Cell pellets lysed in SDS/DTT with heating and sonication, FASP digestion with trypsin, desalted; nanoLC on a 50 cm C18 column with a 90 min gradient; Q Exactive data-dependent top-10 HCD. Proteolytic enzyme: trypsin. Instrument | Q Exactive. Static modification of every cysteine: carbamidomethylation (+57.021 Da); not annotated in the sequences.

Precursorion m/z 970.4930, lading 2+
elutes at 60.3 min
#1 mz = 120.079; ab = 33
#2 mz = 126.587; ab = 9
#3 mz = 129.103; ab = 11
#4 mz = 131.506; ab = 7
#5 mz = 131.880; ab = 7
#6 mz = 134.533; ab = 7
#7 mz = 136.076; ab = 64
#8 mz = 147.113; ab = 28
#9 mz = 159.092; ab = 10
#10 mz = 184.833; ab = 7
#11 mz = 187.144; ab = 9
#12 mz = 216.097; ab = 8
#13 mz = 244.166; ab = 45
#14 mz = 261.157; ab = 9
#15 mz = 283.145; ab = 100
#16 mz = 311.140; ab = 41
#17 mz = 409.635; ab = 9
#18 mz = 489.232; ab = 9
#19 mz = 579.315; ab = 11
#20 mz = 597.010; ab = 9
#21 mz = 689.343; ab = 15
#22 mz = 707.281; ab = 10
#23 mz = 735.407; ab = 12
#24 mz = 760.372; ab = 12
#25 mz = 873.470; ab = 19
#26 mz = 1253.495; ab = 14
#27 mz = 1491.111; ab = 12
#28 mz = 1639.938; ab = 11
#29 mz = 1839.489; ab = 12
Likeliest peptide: YFITNNGSAVIAWQMPK 90%
Mods: none | Elemental formula: C90H134N22O24S | Precursor mass error: +2.7 ppm | Explained intensity: 70% | Bond coverage: 6 of 16 | From protein: M18 family aminopeptidase (TPE_0818, S6A870) | Location: 52-68 | Measured neutral mass: 1938.971 Da | Order not shown by the fragments: Y1-F2, I3-V10, W13-M15
Fragment assignments: a2 (283.145); immonium Y (136.076); y2 (244.166); b2 (311.140); immonium F (120.079); y1 (147.113); y7 (873.470); y5 (689.343); y6 (760.372); y1-H2O (129.103); immonium W (159.092); TN internal (216.097)